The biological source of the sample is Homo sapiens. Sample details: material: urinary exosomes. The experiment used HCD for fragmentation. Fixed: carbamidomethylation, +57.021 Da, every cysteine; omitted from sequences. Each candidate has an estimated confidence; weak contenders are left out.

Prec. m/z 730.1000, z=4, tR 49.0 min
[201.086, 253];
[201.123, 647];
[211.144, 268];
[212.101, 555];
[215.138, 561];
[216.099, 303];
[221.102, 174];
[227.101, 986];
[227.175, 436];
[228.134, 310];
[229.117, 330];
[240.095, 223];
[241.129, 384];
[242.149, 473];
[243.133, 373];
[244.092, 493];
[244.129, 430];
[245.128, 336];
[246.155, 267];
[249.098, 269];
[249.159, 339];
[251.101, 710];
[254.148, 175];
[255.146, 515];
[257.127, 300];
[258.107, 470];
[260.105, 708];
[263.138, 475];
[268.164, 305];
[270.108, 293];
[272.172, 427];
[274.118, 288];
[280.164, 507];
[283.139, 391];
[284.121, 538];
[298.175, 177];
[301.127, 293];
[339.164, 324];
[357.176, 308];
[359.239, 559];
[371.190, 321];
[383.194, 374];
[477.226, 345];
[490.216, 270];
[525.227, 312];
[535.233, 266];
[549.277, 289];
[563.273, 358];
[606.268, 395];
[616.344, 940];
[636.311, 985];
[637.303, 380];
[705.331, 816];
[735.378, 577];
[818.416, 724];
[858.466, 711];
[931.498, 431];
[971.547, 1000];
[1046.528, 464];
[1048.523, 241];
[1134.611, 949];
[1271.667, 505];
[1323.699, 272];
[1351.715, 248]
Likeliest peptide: AGGMFALGADAAPEGMAQHYLELGAEIAR
Confidence in the match: fairly confident, 90%
Theoretical neutral mass: 2916.3898 Da
Mass error: -6.5 ppm
Matched intensity: 35%
Order taken from the database: A1-A6, L7-G8, A9-Q18, E22-L23, A25-E26, A28-R29
Labelled peaks:
971.547,y9
1134.611,y10
616.344,y6
705.331,b8
858.466,y8
260.105,int. GMA
359.239,y3
284.121,int. PEG
280.164,y5++
1271.667,y11
244.092,int. GAD
242.149,int. ALG
258.107,int. ADA
371.190,int. ELGA
357.176,int. LGAD
246.155,y2
535.233,b6